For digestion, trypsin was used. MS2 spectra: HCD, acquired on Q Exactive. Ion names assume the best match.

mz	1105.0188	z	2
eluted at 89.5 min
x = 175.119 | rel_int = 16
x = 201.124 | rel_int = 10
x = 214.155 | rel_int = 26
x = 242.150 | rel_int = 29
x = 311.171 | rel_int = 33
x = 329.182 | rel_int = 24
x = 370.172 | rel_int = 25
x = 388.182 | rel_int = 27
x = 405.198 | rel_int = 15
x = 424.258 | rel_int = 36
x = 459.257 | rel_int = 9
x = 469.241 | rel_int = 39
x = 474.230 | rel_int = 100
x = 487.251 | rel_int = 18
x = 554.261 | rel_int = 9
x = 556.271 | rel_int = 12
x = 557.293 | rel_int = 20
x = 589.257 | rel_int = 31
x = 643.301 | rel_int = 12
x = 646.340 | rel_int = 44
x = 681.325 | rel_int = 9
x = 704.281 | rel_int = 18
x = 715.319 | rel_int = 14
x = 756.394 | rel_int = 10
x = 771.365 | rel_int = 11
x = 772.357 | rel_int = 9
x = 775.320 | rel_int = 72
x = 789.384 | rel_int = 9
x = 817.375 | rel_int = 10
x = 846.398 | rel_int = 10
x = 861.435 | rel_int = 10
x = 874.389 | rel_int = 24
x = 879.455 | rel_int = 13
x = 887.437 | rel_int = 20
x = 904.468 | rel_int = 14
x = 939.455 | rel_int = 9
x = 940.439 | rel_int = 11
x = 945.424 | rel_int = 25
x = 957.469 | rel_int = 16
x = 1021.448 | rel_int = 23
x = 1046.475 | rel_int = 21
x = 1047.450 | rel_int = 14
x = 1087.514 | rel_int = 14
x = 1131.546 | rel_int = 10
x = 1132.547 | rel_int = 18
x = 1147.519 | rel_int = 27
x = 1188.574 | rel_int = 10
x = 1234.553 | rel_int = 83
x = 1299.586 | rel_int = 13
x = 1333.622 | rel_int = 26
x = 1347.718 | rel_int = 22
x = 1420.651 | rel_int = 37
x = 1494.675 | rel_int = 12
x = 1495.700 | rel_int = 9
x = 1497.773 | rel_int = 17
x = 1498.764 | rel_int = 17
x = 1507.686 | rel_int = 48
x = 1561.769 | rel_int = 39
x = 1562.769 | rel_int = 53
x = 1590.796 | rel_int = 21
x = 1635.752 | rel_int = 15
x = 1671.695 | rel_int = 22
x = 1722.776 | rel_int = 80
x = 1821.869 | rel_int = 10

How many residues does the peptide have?
The peptide has 22 residues.

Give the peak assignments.
y1 (175.12), y4 (474.23), y5 (589.26), y6 (704.28), y7 (775.32), y8 (874.39), y9 (945.42), y10 (1046.48), y11 (1147.52), y12 (1234.55), y13 (1333.62), y14 (1420.65), y15 (1507.69), y16 (1635.75), y17 (1722.78), b4 (388.18), b5 (487.25), b4-H2O (370.17), b5-H2O (469.24), b6-H2O (556.27), b8-H2O (771.37), b10-H2O (957.47), a5 (459.26), internal TV (201.12), internal AVA (242.15)

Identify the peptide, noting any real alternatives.
1. ATNTVSQSSVSTTAVADDPSDR (very strong)

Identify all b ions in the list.
b4 and b5.

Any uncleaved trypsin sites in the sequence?
No missed cleavages.

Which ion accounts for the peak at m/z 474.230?
What appears at m/z 474.230 is y4, namely the last 4 residues (PSDR), charge 1+.

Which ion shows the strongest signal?
Identity of m/z 474.230: y4 - the last 4 residues (PSDR), charge 1+.